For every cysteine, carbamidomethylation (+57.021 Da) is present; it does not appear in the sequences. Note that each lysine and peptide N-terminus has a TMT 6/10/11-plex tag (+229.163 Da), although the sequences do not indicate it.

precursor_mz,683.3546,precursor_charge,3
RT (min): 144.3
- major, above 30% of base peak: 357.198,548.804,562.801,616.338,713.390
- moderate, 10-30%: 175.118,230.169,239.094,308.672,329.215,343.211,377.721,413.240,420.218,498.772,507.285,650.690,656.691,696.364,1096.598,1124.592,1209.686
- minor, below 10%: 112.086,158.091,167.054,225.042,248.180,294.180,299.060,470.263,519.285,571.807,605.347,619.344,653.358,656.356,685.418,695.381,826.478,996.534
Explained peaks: 112.086: Imm-R-NH3; 158.091: y1-NH3; 175.118: y1; 230.169: tag ion; 294.180: PPV internal; 308.672: y6²⁺; 343.211: b4²⁺; 357.198: y7²⁺; 377.721: b5-H3PO4²⁺; 413.240: b6-H3PO4²⁺; 420.218: y4; 470.263: b8-H3PO4²⁺; 498.772: b9-H3PO4²⁺; 519.285: y5; 562.801: b10-H3PO4²⁺; 616.338: y6; 619.344: b11-H3PO4²⁺; 650.690: precursor-H3PO4³⁺; 685.418: b4; 695.381: y7-H2O; 696.364: y7-NH3; 713.390: y7; 826.478: y8; 996.534: b9-H3PO4; 1124.592: b10-H3PO4
Ranking: {"RGLES[Phospho]AGGGQLPPVTSGR": "near certain"}
Backbone bonds with an ion: 7 of 17; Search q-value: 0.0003; Taxon: Chlamydomonas reinhardtii; Neutral mass: 2047.042 Da

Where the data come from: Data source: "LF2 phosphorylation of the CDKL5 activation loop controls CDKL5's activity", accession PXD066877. Species: Chlamydomonas reinhardtii. Recorded for this sample: method: TMT 6-plex, Q Exactive Plus. Proteolysis: trypsin. Fragmentation mode: HCD.